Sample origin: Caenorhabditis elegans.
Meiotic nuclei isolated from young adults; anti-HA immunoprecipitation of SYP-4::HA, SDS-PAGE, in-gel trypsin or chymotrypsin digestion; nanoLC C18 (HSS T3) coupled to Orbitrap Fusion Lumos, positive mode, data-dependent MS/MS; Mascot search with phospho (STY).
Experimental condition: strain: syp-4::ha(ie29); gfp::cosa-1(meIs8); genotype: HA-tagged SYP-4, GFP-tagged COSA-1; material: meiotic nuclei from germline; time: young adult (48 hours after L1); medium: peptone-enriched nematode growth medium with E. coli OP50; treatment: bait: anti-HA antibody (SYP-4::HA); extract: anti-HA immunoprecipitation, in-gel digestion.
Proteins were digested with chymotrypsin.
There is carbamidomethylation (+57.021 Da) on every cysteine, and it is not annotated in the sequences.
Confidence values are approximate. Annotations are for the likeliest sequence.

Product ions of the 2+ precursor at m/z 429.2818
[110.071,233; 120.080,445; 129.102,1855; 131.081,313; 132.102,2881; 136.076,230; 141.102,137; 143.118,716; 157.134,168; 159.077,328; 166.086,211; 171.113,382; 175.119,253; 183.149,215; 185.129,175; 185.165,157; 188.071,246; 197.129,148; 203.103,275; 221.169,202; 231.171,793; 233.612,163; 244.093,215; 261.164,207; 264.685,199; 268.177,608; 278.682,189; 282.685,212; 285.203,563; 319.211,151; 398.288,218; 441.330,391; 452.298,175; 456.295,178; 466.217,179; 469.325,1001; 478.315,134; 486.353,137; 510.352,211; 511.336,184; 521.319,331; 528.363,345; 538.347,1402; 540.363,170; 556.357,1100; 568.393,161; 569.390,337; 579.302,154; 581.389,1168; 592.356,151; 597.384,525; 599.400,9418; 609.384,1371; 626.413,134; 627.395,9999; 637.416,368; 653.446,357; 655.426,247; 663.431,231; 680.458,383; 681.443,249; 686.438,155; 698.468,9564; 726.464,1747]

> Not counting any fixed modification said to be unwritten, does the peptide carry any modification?
No modification to report.

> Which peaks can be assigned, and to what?
y1 +L at 132.102 | y2 +V at 231.171 | b2 +KR at 285.203 | b3 +L at 398.288 | b4 +A at 469.325 | b5 +S at 556.357 | b5²⁺ at 278.682 | b6 +A at 627.395 | b7 +V at 726.464 | b2-NH3 at 268.177 | b4-NH3 at 452.298 | b5-H2O at 538.347 | b6-H2O at 609.384 | a4 at 441.330 | a5 at 528.363 | a6 at 599.400 | a7 at 698.468

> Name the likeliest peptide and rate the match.
* KRLASAVL (firm)

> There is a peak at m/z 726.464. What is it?
That's b7 at m/z 726.464, in other words the first 7 residues (KRLASAV), charge 1+.

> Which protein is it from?
Large ribosomal subunit protein eL19 (rpl-19, O02639), residues 8 to 15.

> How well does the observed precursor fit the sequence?
The theoretical m/z is 429.2820, which gives an error of -0.5 ppm.